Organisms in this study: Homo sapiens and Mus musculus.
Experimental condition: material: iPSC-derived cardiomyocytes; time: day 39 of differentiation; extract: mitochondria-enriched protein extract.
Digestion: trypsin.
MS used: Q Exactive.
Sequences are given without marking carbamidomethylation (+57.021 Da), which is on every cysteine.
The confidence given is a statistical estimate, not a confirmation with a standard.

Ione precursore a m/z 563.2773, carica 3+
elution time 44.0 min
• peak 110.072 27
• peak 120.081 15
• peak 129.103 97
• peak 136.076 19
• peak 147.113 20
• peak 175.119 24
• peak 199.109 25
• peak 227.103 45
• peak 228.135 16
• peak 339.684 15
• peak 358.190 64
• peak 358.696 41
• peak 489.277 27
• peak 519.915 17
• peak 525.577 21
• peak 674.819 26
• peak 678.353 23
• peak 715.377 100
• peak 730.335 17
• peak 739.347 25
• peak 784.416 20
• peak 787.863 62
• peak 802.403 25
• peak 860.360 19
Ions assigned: 175.119 -> y1; 199.109 -> internal PE-CO; 227.103 -> internal PE; 358.190 -> y6 2+; 489.277 -> y4; 525.577 -> y14 3+; 674.819 -> y12 2+; 715.377 -> y6; 730.335 -> y13-H2O 2+; 739.347 -> y13 2+; 787.863 -> y14 2+; 802.403 -> y7
Assignment: IPEESSDKSPETVNR
Posterior probability: 0.99
Mass error: +2.4 ppm
Share of listed intensity explained: 58%
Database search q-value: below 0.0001
From protein: Muscular LMNA-interacting protein (MLIP, Q5VWP3)
Protein positions: 70-84
Neutral mass: 1686.810 Da